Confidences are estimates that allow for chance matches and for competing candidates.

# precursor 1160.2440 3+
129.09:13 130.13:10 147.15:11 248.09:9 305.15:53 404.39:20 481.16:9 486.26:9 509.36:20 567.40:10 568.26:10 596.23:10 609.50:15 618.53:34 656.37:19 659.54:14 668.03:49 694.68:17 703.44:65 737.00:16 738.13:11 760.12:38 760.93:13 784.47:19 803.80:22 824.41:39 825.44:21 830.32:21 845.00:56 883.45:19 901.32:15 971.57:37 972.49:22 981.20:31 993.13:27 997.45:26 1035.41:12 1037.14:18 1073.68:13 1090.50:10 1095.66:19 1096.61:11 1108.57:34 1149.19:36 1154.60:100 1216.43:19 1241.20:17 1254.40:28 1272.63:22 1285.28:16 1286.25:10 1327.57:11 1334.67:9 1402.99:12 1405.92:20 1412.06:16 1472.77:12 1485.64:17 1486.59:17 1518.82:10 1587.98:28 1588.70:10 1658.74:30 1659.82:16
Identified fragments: 703.44 = b13²⁺, 845.00 = b16-H2O²⁺, 305.15 = y3, 668.03 = b12²⁺, 824.41 = y8, 760.12 = b14²⁺, 971.57 = y9, 618.53 = b11²⁺, 1108.57 = y10, 1658.74 = y15, 1254.40 = b23²⁺, 997.45 = b9, 972.49 = y9 iso1, 825.44 = y8 iso1, 1405.92 = b26²⁺, 509.36 = b5, 656.37 = b6, 883.45 = b8, 784.47 = b7, 1037.14 = y19²⁺, 1241.20 = y23²⁺, 1485.64 = y27²⁺, 1659.82 = y15 iso1, 1412.06 = y26²⁺, 129.09 = y1-H2O, 1472.77 = y13, 147.15 = y1, 1327.57 = b24²⁺, 1090.50 = y10-H2O, 1518.82 = b14, 1588.70 = b15-NH3, 567.40 = y5, 568.26 = b10²⁺, 248.09 = y2, 486.26 = y9²⁺, 1334.67 = b12
Top candidate: GLSNHFQVNHTVALSTIGESNYHFGVTYVGTK with an M+1 precursor
How sure: high
Also possible: none
Modified residues: none
Elemental formula: C156H233N43O48
Monoisotopic mass: 3476.7113 Da
Intensity explained: 60%
Source protein: Mitochondrial import receptor subunit TOM40 homolog (TOMM40, O96008)
Position in protein: 108-139
Species: Homo sapiens
Measured neutral mass: 3477.710 Da (M+1 peak)
Order not shown by the fragments: G1-H5, S15-I17, G18-E19, S20-Y22, G25-V26, Y28-V29

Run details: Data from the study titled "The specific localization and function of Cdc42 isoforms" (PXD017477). Organism(s): Homo sapiens. Experimental condition: strain: HEK; material: cell lysate; extract: GFP-Trap immunoprecipitation, on-bead trypsin/LysC digest; time: 2 days after transfection. The peptides result from digestion with trypsin. Fragmentation: HCD; instrument: Orbitrap Fusion. Fragments were measured at unit resolution, so match them within 0.5 m/z.